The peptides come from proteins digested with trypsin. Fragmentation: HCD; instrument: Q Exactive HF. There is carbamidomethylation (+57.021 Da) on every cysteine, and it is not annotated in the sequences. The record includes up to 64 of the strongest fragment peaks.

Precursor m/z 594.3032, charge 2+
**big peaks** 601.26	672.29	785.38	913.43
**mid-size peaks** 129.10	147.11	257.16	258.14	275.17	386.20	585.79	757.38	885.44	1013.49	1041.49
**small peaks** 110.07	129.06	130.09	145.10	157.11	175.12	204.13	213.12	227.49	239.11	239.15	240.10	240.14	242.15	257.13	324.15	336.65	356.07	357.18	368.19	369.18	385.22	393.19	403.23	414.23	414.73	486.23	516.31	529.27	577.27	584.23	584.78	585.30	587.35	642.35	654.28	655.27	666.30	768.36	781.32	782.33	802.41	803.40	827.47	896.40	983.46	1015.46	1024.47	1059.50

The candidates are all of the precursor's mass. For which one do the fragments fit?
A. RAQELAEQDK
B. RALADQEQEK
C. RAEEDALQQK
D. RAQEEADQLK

Option C: RAEEDALQQK. Matched b and y ion counts: 2 for A, 2 for B, 14 for C and 2 for D.

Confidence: near certain, 99%
Peak assignments: 147.11 y1 +K; 275.17 y2 +Q; 403.23 y3 +Q; 516.31 y4 +L; 587.35 y5 +A; 357.18 b3 +RAE; 486.23 b4 +E; 601.26 b5 +D; 672.29 b6 +A; 336.65 b6^2+; 785.38 b7 +L; 393.19 b7^2+; 913.43 b8 +Q; 1041.49 b9 +Q; 129.10 y1-H2O; 130.09 y1-NH3; 257.16 y2-H2O; 258.14 y2-NH3; 385.22 y3-H2O; 386.20 y3-NH3; 1013.49 y9-H2O; 584.23 b5-NH3; 654.28 b6-H2O; 655.27 b6-NH3; 768.36 b7-NH3; 896.40 b8-NH3; 1024.47 b9-NH3; 757.38 a7; 885.44 a8; 585.30 precursor-H2O^2+; 585.79 precursor-NH3^2+; 242.15 int LQ; 257.13 int QQ